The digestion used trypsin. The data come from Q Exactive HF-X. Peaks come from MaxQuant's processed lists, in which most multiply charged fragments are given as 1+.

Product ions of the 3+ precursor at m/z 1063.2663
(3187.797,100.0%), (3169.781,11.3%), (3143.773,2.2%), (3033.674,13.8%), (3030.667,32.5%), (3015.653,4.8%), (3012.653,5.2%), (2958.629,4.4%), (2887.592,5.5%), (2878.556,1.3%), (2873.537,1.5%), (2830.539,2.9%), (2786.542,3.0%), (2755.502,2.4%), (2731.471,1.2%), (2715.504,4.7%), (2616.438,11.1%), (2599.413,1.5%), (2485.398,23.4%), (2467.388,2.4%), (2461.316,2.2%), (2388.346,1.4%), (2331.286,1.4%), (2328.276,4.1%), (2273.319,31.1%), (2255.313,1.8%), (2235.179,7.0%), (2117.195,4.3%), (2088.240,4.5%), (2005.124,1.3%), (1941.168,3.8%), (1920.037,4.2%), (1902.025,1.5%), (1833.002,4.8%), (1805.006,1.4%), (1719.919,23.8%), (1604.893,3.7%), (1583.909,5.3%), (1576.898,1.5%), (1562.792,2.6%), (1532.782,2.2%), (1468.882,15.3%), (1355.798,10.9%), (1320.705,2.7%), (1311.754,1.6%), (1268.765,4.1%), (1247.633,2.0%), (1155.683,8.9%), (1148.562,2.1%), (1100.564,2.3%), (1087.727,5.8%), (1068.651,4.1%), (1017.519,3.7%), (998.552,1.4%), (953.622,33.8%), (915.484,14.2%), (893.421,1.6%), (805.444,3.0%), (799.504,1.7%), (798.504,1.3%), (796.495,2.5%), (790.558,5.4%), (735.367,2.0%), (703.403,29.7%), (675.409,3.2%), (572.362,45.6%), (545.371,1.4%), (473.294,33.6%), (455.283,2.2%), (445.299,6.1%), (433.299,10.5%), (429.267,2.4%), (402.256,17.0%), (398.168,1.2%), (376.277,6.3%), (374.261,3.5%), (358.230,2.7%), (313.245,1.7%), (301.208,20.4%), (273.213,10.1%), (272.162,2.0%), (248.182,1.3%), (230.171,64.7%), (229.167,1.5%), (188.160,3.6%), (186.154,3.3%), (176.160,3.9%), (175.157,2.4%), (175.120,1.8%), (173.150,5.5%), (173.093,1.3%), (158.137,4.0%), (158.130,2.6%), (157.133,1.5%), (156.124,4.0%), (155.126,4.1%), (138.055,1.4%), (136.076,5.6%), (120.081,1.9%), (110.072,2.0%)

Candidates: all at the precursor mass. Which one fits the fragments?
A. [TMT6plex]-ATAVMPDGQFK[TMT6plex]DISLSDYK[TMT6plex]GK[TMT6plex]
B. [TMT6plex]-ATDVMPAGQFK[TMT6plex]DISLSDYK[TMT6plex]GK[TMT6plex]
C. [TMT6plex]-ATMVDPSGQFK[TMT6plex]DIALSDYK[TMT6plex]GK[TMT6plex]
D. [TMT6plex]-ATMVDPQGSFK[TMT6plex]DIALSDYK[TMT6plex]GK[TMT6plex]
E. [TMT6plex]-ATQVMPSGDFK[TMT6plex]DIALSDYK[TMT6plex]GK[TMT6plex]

Option: A; peptide: [TMT6plex]-ATAVMPDGQFK[TMT6plex]DISLSDYK[TMT6plex]GK[TMT6plex].

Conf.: 99%
Ion assignments: 376.277 is y1+, 433.299 is y2+, 790.558 is y3+, 953.622 is y4+, 1068.651 is y5+, 1155.683 is y6+, 1268.765 is y7+, 1355.798 is y8+, 1468.882 is y9+, 1583.909 is y10+, 1941.168 is y11+, 2088.240 is y12+, 2273.319 is y14+, 2388.346 is y15+, 2485.398 is y16+, 2616.438 is y17+, 2715.504 is y18+, 2786.542 is y19+, 2887.592 is y20+, 301.208 is b1+, 402.256 is b2+, 473.294 is b3+, 572.362 is b4+, 703.403 is b5+, 915.484 is b7+, 1100.564 is b9+, 1247.633 is b10+, 1604.893 is b11+, 1719.919 is b12+, 1833.002 is b13+, 1920.037 is b14+, 2235.179 is b17+, 2755.502 is b19+, 2255.313 is y14-H2O+, 2467.388 is y16-H2O+, 2599.413 is y17-NH3+, 455.283 is b3-H2O+, 1902.025 is b14-H2O+, 273.213 is a1+, 374.261 is a2+, 445.299 is a3+, 675.409 is a5+, 1576.898 is a11+, 1805.006 is a13+, 3187.797 is precursor+, 173.093 is TA internal, 272.162 is TAV internal, 398.168 is PDGQ internal, 120.081 is Imm-F, 136.076 is Imm-Y, 230.171 is tag ion